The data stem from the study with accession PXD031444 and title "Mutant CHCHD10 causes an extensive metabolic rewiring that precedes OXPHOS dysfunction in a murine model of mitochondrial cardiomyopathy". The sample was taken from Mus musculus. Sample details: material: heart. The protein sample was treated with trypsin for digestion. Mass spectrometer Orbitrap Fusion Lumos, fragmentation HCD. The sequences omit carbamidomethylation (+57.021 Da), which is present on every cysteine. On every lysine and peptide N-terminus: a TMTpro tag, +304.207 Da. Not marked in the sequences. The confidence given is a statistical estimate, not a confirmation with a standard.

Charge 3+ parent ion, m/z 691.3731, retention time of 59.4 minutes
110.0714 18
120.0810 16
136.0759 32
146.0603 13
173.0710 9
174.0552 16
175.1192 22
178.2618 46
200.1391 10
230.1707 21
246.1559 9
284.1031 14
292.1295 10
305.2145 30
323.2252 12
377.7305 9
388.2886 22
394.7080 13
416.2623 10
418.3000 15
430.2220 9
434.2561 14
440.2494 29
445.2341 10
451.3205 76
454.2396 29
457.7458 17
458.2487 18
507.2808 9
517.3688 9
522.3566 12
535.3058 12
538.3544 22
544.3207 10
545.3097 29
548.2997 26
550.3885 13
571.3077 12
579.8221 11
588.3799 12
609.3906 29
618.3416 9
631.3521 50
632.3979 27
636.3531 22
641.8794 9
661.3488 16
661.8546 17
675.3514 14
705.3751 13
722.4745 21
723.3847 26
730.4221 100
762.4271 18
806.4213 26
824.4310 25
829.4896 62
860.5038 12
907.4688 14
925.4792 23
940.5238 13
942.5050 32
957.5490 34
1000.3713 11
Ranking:
1) ETTSTTW[Trp->Kynurenin]QVVSQAVAR | 0.90
PTMs: oxidation to kynurenine on W7
Molecular formula: C82[13C]7H147N23[15N]2O31
Calculated monoisotopic mass: 2071.0870 Da
Precursor error: +5.0 ppm
Share of listed intensity explained: 39%
Protein: Titin (Ttn, A2ASS6)
Location: 27317-27332
Protein's organism: Mus musculus
Observed mass: 2071.097 Da
Order not fixed by the main ion series: A13-V14
Labelled peaks: 175.1192 y1 | 246.1559 y2 | 416.2623 y4 | 544.3207 y5 | 631.3521 y6 | 730.4221 y7 | 829.4896 y8 | 957.5490 y9 | 434.2561 b1 | 535.3058 b2 | 636.3531 b3 | 723.3847 b4 | 824.4310 b5 | 925.4792 b6 | 940.5238 y9-17 | 618.3416 b3-18 | 705.3751 b4-18 | 806.4213 b5-18 | 907.4688 b6-18 | 305.2145 whole tag